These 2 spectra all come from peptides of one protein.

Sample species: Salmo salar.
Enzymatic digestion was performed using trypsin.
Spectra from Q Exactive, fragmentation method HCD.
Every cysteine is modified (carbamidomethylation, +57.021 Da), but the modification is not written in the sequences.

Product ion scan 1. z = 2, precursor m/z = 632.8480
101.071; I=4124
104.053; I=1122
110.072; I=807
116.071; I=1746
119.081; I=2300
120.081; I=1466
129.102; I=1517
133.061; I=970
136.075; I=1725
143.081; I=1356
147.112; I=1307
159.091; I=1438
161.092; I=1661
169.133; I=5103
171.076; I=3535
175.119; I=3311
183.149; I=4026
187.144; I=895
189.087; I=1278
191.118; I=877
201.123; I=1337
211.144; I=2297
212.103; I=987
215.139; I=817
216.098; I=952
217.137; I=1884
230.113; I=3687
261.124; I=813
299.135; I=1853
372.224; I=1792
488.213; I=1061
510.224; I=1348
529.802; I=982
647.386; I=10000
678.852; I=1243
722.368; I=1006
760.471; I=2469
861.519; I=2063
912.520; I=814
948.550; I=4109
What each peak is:
Q immonium 101.07
Y immonium 136.08
a2 161.09
b2-H2O 171.08
y1 175.12
int. IP-CO 183.15
int. TI-CO 187.14
b2 189.09
int. IP 211.14
int. TQ-H2O 212.10
int. TI 215.14
int. QS 216.10
int. TQ 230.11
int. PY 261.12
b3-H2O 299.14
y6-NH3++ 372.22
y9-H2O++ 529.80
y5 647.39
y6 760.47
y7 861.52
y8 948.55
Putative IDs:
1. STQSTIPYVLR [99%]

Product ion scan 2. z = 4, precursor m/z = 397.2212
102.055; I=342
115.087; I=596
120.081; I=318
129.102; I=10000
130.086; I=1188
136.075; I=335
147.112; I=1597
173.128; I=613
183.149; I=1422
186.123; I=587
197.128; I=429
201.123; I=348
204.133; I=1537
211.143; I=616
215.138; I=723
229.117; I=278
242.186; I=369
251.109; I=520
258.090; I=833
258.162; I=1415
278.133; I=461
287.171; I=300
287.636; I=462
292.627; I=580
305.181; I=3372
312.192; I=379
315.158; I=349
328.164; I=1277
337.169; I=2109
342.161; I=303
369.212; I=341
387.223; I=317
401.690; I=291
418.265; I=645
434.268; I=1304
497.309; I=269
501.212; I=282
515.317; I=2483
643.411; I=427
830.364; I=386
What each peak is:
E immonium 102.06
y1-H2O 129.10
y1-NH3 130.09
y1 147.11
int. PI-CO 183.15
y2-H2O 186.12
int. IT-H2O 197.13
y4-NH3++ 201.12
y2 204.13
int. PI 211.14
int. IT 215.14
int. VE 229.12
int. IK 242.19
b4++ 251.11
b2 258.09
y5++ 258.16
y3-H2O 287.17
b5-H2O++ 292.63
y3 305.18
int. PIT 312.19
b6-H2O++ 342.16
int. PITG 369.21
y4 418.27
y8-H2O++ 434.27
y5-H2O 497.31
b4 501.21
y5 515.32
y6 643.41
b7 830.36
Putative IDs:
1. PCKDTVEIKPITGK [99%]

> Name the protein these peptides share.
Fibrinogen gamma chain (fgg, A0A1S3RF10).

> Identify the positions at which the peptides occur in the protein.
PCKDTVEIKPITGK (157-170), STQSTIPYVLR (256-266).

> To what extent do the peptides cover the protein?
25 of the 429 residues, or 6%.